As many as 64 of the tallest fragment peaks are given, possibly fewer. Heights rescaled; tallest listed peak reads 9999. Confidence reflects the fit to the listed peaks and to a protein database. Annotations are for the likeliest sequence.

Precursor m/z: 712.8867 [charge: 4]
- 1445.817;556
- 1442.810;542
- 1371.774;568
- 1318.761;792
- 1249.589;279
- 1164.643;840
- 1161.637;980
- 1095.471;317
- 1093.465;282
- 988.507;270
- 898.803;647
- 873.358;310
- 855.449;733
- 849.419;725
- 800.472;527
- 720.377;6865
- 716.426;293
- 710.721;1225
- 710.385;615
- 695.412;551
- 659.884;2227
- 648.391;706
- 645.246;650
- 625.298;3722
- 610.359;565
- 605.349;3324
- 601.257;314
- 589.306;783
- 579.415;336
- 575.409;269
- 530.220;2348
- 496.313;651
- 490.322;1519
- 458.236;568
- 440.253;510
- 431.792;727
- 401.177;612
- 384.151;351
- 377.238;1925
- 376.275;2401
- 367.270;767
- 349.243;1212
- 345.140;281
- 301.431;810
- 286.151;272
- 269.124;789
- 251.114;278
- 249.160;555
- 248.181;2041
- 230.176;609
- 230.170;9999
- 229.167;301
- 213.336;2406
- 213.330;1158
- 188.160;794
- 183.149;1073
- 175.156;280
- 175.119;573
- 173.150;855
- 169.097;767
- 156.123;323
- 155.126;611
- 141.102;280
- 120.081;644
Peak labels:
376.275 → y1
367.270 → y2^2
431.792 → y3^2
496.313 → y4^2
1318.761 → y7
659.884 → y7^2
716.426 → y8^2
800.472 → y10^2
710.385 → y14^3
377.238 → b1
490.322 → b2
605.349 → b3
720.377 → b4
849.419 → b5
1249.589 → b8
625.298 → b8^2
349.243 → a1
141.102 → AP-CO internal
169.097 → AP internal
286.151 → ER internal
401.177 → DER internal
530.220 → DERE internal
120.081 → imm(F)
230.170 → tag ion
710.721 → y14^3 isotope
Possible sequences: {"(tmt)-FLDDEREDAPLPTEEEK(tmt)K(tmt)": "99%"}
PTMs: a TMT 6/10/11-plex tag on the N-terminus, a TMT 6/10/11-plex tag on K17 and a TMT 6/10/11-plex tag on K18 | Chemical formula: C117[13C]12H205N26[15N]3O42 | Monoisotopic mass: 2847.5111 Da | Share of listed intensity explained: 64% | Bond coverage: 12 of 17 | Protein match: Rap guanine nucleotide exchange factor 4 (Rapgef4, Q9EQZ6) | Protein positions: 289-306 | Measured neutral mass: 2847.518 Da | Residues whose order the peaks leave open: R6-D8, A9-P10, P12-E14

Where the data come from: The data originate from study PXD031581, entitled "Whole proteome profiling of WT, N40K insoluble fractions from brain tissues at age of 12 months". The biological source of the sample is Mus musculus. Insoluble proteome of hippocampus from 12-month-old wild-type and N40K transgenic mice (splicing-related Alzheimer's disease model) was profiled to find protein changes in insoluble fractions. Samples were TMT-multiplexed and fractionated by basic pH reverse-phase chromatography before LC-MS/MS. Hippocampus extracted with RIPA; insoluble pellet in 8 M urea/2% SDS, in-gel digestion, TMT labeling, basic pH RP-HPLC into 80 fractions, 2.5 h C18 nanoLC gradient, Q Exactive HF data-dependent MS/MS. Enzyme used for proteolysis: trypsin. MS/MS on Q Exactive HF, fragmentation by HCD.